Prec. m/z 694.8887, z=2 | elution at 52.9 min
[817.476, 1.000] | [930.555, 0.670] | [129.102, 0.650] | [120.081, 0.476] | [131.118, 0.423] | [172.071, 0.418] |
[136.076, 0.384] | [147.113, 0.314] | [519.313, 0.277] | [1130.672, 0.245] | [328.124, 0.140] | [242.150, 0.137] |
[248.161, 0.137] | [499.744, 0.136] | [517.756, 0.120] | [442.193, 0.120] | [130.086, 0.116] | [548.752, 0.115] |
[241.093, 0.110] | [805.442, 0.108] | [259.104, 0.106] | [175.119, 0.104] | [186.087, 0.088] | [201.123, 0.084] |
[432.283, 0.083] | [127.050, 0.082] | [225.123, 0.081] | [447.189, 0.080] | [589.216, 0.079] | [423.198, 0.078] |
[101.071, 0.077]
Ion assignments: imm Q 101.071, y1-H2O+ 129.102, y1-NH3+ 130.086, y1+ 147.113, b2+ 172.071, int. GQ 186.087, int. SL 201.123, b3-H2O+ 241.093, int. QI 242.150, y2+ 248.161, b3+ 259.104, b4-H2O+ 328.124, y4+ 432.283, b5-NH3+ 442.193, y5+ 519.313, y8+ 817.476, y9+ 930.555, y11+ 1130.672
Top candidate: NGSSLLGQISAITK
Est. probability: 99%
Mods: none
Precursor error: -3.1 ppm
Matched intensity: 68%
Bonds covered: 8 of 13
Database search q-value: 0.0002
Organism: Saccharomyces cerevisiae
Precursor neutral mass: 1387.763 Da
Stretches of unproven order: N1-G2, S4-L5, G7-I9, A11-I12

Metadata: The sample is from Saccharomyces cerevisiae. Recorded for this sample: strain: BY4741; material: cells; genotype: ARD1-protein A tagged; treatment: bait Ard1p (NatA); extract: IgG affinity purification of translating ribosomes (sel-TRAP). enzyme=trypsin. These are HCD spectra acquired on Q Exactive.